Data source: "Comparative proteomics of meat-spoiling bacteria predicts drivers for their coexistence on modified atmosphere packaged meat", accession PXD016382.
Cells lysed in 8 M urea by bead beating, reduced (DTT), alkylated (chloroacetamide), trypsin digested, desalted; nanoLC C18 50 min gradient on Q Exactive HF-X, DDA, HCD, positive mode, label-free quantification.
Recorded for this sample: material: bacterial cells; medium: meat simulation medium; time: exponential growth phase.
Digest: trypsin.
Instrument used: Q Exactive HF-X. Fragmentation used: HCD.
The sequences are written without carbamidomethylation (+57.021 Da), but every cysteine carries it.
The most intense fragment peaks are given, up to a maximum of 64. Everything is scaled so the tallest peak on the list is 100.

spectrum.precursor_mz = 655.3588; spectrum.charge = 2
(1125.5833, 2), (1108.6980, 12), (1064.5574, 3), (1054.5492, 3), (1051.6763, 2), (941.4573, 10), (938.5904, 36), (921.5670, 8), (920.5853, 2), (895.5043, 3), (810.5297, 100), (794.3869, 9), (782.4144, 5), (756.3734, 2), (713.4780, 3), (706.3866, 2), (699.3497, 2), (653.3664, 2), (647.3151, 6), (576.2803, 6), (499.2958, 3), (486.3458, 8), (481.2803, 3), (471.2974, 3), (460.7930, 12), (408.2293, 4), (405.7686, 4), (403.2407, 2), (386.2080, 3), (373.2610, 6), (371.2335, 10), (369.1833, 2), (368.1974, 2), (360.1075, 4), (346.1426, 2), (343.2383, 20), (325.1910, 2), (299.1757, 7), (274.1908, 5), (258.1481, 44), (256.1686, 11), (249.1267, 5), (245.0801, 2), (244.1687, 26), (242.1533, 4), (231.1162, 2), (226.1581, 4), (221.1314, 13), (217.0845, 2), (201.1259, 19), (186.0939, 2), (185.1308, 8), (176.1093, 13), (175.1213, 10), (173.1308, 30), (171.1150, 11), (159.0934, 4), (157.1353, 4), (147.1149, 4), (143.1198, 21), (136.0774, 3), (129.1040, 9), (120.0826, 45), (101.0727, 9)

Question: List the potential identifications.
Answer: {"IAALFFAGATGDR": 0.99}

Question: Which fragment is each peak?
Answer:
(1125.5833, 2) y11, (1108.6980, 12) ?, (1064.5574, 3) ?, (1054.5492, 3) y10, (1051.6763, 2) ?, (941.4573, 10) y9, (938.5904, 36) ?, (921.5670, 8) ?, (920.5853, 2) ?, (895.5043, 3) ?, (810.5297, 100) ?, (794.3869, 9) y8, (782.4144, 5) ?, (756.3734, 2) ?, (713.4780, 3) ?, (706.3866, 2) ?, (699.3497, 2) ?, (653.3664, 2) ?, (647.3151, 6) y7, (576.2803, 6) y6, (499.2958, 3) ?, (486.3458, 8) ?, (481.2803, 3) ?, (471.2974, 3) ?, (460.7930, 12) ?, (408.2293, 4) ?, (405.7686, 4) ?, (403.2407, 2) ?, (386.2080, 3) ?, (373.2610, 6) ?, (371.2335, 10) ?, (369.1833, 2) ?, (368.1974, 2) ?, (360.1075, 4) ?, (346.1426, 2) ?, (343.2383, 20) ?, (325.1910, 2) ?, (299.1757, 7) ?, (274.1908, 5) ?, (258.1481, 44) ?, (256.1686, 11) b3, (249.1267, 5) ?, (245.0801, 2) ?, (244.1687, 26) ?, (242.1533, 4) ?, (231.1162, 2) ?, (226.1581, 4) ?, (221.1314, 13) ?, (217.0845, 2) ?, (201.1259, 19) ?, (186.0939, 2) ?, (185.1308, 8) b2, (176.1093, 13) ?, (175.1213, 10) y1, (173.1308, 30) ?, (171.1150, 11) ?, (159.0934, 4) ?, (157.1353, 4) a2, (147.1149, 4) ?, (143.1198, 21) ?, (136.0774, 3) ?, (129.1040, 9) ?, (120.0826, 45) F immonium, (101.0727, 9) ?
Further peaks fit a co-eluting peptide: SLGIQPNILVVR (2+, m/z 654.91): 201.1259 b2, 258.1481 b3, 274.1908 y2, 371.2335 b4, 373.2610 y3, 486.3458 y4, 499.2958 b5, 713.4780 y6, 810.5297 y7, 938.5904 y8, 1051.6763 y9, 1108.6980 y10